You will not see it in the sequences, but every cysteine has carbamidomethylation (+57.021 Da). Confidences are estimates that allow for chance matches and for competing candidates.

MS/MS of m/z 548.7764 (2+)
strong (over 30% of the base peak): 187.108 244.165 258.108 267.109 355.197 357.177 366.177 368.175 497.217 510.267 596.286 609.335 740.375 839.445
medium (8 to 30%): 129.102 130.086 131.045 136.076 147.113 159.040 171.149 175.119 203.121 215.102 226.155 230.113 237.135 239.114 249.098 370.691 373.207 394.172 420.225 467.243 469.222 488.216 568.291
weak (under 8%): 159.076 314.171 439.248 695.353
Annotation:
| m/z | ion |
|---|---|
| 129.102 | y1-H2O |
| 130.086 | y1-NH3 |
| 131.045 | a1 |
| 147.113 | y1 |
| 159.040 | b1 |
| 226.155 | y2-H2O |
| 230.113 | a2 |
| 237.135 | int. VH |
| 239.114 | int. HE-CO |
| 244.165 | y2 |
| 249.098 | int. HE-H2O |
| 258.108 | b2 |
| 267.109 | int. HE |
| 355.197 | y3-H2O |
| 357.177 | b3 |
| 366.177 | int. VHE |
| 368.175 | int. MVH |
| 370.691 | y6++ |
| 373.207 | y3 |
| 420.225 | y7++ |
| 467.243 | int. VMVH |
| 488.216 | b4 |
| 497.217 | int. MVHE |
| 510.267 | y4 |
| 609.335 | y5 |
| 740.375 | y6 |
| 839.445 | y7 |
Best match: [+43.0058]-DVVMVHEPK
Estimated probability: 99%
Could also be: none found
Modifications: carbamylation on the N-terminus
Mass error: -0.0 ppm
Bonds covered: 8 of 8
From protein: Kinesin-like protein KIF2A (KIF2A, O00139)
Organism: Homo sapiens
Precursor neutral mass: 1095.538 Da

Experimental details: This sample is of Homo sapiens origin. The sample: clinical group: histologically normal; time: adult; material: CD4+ T cells; extract: basic reversed-phase peptide fractionation; method: basic reversed-phase fractionation, LTQ Orbitrap Elite; fraction: 23. Cleaved with trypsin. These are HCD spectra.